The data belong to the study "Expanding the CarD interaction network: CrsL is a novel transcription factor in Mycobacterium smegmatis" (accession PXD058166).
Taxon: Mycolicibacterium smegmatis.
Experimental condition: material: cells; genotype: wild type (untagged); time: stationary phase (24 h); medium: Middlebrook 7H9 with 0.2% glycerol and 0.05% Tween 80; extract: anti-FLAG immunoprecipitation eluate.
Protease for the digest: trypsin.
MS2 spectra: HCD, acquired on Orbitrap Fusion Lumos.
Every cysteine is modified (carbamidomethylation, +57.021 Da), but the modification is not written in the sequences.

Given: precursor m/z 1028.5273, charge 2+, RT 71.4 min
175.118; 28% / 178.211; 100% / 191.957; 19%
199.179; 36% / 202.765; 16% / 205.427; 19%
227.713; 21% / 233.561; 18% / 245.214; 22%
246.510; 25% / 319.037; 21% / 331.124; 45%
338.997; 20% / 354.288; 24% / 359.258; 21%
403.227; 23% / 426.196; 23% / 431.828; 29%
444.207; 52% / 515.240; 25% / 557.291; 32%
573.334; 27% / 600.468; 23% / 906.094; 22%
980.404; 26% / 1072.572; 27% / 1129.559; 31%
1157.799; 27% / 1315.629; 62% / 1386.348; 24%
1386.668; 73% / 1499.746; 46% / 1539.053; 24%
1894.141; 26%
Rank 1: LIDSGAIAADYYMVGILDR - fairly confident
PTMs: none | Precursor mass error: +2.6 ppm | Bond coverage: 7 of 18 | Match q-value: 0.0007 | Protein's organism: Mycolicibacterium smegmatis | Residues whose order the peaks leave open: L1-A6, A9-D10, Y11-V14, G15-I16, L17-D18
Assigned peaks: y1 175.118, y3 403.227, y5 573.334, y9 1129.559, y11 1315.629, y12 1386.668, y13 1499.746, b6 557.291, a2 199.179, internal DSGA 331.124